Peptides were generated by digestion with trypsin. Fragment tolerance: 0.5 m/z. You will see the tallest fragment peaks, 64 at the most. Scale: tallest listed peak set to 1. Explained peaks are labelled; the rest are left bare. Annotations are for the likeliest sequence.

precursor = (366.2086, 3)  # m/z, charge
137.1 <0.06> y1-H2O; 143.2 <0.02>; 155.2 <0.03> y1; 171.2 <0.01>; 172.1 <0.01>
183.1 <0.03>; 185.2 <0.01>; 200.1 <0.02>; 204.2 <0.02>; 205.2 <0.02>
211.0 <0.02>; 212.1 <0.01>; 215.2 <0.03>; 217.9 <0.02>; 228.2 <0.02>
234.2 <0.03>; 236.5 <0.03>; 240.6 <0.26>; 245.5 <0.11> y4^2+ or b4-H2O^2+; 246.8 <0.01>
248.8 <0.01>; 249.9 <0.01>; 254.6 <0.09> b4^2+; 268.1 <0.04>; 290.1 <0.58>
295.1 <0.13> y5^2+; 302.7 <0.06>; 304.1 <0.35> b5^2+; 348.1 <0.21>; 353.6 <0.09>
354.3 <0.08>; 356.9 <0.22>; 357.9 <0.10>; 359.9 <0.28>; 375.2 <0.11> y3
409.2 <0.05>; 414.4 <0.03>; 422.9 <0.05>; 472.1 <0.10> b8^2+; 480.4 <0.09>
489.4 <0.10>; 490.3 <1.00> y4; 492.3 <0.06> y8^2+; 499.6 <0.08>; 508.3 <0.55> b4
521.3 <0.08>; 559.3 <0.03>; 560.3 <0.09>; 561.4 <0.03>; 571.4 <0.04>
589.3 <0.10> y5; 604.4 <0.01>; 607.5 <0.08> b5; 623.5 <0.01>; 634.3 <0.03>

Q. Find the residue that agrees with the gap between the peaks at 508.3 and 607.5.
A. For a gap of 99.2, the match is valine (V), with residue mass 99.1.

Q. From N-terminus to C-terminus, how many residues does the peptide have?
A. Length: 9 residues.

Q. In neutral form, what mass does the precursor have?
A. With 1.00728 as the proton mass, (m/z − 1.00728) × 3 = 1095.604 Da.

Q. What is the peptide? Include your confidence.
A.
* IR(+10)EVVDGYK(+8): confident